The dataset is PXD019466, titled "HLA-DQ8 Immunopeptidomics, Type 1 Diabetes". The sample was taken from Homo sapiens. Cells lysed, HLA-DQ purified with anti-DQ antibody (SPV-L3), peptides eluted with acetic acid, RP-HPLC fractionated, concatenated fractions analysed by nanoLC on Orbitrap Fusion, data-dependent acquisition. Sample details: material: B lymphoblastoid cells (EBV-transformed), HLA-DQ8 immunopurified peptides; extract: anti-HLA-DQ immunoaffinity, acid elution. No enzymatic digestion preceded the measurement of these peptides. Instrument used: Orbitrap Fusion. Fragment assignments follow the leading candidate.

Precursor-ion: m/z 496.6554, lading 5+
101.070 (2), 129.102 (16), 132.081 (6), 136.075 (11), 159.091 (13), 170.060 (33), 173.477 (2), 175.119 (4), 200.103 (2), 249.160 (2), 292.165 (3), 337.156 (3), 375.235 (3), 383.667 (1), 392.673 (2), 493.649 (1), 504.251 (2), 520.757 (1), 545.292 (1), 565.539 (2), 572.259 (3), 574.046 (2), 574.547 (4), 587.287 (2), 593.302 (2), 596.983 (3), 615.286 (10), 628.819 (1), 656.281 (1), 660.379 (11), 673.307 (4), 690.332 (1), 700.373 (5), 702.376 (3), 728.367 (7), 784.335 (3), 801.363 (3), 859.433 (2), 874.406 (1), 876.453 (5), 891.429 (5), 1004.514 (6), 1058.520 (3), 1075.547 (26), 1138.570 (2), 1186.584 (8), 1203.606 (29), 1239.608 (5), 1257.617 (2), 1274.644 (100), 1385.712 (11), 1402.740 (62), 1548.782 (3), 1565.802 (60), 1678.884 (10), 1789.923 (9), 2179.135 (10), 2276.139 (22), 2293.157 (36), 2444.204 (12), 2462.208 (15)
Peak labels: y1 +R at 175.119, y3 +SL at 375.235, y5 +RE at 660.379, y7 +TD at 876.453, y8 +Q at 1004.514, y9 +A at 1075.547, y10 +Q at 1203.606, y11 +A at 1274.644, y12 +K at 1402.740, y13 +Y at 1565.802, y14 +I at 1678.884, y19 at 2293.157, b4 at 572.259, b5 +T at 673.307, b5++ at 337.156, b6 +Q at 801.363, y7-NH3 at 859.433, y9-NH3 at 1058.520, y10-NH3 at 1186.584, y10-H2O++ at 593.302, y11-NH3 at 1257.617, y11-H2O++ at 628.819, y12-NH3 at 1385.712, y13-NH3 at 1548.782, y15-NH3 at 1789.923, y19-NH3 at 2276.139, y19-NH3++ at 1138.570, b5-NH3 at 656.281, b6-NH3 at 784.335, b6-NH3++ at 392.673, int AQ at 200.103, int YK at 292.165, Q immonium at 101.070, Y immonium at 136.075, W immonium at 159.091
Suggested sequence: WDRNTQIYKAQAQTDRESLR
Confidence in the match: firm
Could also be: none
Mods: none; Chemical formula: C105H167N35O35; Theoretical neutral mass: 2478.2364 Da; Precursor error: +1.7 ppm; Cleavages seen: 14 of 19; Source protein: HLA class I histocompatibility antigen, B alpha chain (HLA-B, P01889); Residues: 84-103; Species: Homo sapiens; Neutral mass: 2478.241 Da; Order not shown by the fragments: D2-N4, T14-D15, R16-E17, S18-L19